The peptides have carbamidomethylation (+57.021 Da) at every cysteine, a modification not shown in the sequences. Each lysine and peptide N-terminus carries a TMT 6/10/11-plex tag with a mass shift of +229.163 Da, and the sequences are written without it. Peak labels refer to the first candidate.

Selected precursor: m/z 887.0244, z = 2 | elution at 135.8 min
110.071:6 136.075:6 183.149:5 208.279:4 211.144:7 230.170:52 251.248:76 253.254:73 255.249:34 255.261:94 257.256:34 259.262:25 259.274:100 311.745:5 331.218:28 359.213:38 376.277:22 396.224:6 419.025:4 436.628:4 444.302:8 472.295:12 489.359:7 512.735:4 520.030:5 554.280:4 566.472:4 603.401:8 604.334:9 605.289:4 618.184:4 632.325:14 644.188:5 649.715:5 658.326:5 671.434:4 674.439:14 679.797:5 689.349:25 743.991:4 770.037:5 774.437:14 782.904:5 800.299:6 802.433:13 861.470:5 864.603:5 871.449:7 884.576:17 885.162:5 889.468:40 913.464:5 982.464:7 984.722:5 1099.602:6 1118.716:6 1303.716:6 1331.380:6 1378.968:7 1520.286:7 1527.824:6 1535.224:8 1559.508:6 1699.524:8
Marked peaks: [(376.28, "y1 +K"), (489.36, "y2 +I"), (603.40, "y3 +N"), (674.44, "y4 +A"), (884.58, "y6 +PI"), (359.21, "b1 +E"), (472.30, "b2 +I"), (632.33, "b3 +C"), (689.35, "b4 +G"), (802.43, "b5 +L"), (889.47, "b6 +S"), (1099.60, "b8 +PI"), (871.45, "b6-18"), (331.22, "a1"), (444.30, "a2"), (604.33, "a3"), (774.44, "a5"), (861.47, "a6"), (396.22, "PIAN internal"), (230.17, "intact tag")]
Leading candidate: EICGLSPIANIK (prob. 0.99)
Monoisotopic mass: 1772.0272 Da | Error: +4.0 ppm | Share of listed intensity explained: 35% | Backbone bonds with an ion: 10 of 11 | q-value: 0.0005 | Protein: Phosphoinositide phospholipase C (MGAL_10B076822, A0A8B6DQJ6) | Protein positions: 894-905 | Taxon: Mytilus galloprovincialis | Precursor neutral mass: 1772.034 Da

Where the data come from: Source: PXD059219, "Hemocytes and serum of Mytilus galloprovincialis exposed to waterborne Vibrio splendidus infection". Source organism: Mytilus galloprovincialis. Recorded for this sample: run type: fraction series; material: hemocytes; tmt mix: 5 control and 5 Vibrio splendidus infected pools; fraction: high pH fraction 6. The protease here was trypsin. What were the spectra measured on? LTQ Orbitrap Elite.